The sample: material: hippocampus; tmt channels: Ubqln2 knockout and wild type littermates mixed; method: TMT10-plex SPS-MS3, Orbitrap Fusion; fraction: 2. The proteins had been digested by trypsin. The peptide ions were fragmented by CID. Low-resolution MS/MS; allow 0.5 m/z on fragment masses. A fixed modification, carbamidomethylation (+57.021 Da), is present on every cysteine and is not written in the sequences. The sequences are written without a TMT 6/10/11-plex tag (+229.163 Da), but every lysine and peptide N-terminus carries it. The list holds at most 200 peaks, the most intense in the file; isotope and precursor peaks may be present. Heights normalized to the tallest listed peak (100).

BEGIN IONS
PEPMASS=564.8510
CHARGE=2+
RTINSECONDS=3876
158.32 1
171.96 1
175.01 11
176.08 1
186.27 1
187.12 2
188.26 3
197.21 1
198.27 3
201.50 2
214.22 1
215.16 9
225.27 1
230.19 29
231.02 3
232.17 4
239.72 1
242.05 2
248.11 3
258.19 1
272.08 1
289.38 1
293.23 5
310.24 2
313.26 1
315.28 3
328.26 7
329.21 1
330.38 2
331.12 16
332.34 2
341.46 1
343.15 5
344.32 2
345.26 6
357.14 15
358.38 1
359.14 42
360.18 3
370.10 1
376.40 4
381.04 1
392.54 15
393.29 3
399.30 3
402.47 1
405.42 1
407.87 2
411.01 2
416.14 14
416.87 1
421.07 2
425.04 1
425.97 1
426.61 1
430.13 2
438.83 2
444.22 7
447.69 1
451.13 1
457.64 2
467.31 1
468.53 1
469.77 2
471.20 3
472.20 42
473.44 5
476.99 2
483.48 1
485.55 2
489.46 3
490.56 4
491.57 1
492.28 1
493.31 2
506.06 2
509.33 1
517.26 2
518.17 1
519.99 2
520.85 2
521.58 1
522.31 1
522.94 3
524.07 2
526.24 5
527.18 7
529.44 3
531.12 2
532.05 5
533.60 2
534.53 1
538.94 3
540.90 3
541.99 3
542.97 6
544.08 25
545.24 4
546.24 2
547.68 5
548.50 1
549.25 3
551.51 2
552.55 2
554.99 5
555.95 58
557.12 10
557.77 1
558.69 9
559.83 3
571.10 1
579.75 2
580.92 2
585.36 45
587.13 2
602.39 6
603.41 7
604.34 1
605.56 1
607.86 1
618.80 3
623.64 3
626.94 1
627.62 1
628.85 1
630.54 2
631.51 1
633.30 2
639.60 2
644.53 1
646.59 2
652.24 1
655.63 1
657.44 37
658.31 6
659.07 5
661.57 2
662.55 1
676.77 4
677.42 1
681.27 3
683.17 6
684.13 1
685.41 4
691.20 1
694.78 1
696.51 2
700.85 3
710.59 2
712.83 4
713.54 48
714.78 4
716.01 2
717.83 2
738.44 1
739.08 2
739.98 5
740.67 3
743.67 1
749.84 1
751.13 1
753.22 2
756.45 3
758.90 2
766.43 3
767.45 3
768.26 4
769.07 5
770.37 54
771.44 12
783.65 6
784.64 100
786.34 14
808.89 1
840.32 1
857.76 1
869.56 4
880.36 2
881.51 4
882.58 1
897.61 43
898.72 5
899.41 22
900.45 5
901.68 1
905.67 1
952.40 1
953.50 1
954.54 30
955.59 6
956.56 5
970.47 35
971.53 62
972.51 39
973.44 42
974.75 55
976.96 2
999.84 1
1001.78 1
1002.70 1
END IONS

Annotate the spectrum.
y1 (175.01) | y2 (232.17) | y3 (345.26) | y4 (416.14) | y5 (544.08) | y6 (657.44) | y7 (770.37) | b1 (359.14) | b2 (472.20) | b3 (585.36) | b4 (713.54) | b5 (784.64) | b6 (897.61) | b7 (954.54) | y2-NH3 (215.16) | b5-H2O (766.43) | a1 (331.12) | a2 (444.22) | parent-H2O 2+ (555.95) | b1 iso1 (360.18) | y5 iso1 (545.24) | y6 iso1 (658.31) | y7 iso1 (771.44) | b6 iso1 (898.72) | b7 iso1 (955.59)

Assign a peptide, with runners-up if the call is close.
1) ELLQAIGR [99%]

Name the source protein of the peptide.
Coiled-coil domain-containing protein 177 (CCDC177, Q9NQR7, Homo sapiens), residues 642 to 649; it is shared, with other genes numbering 1.

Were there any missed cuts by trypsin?
Count: 0.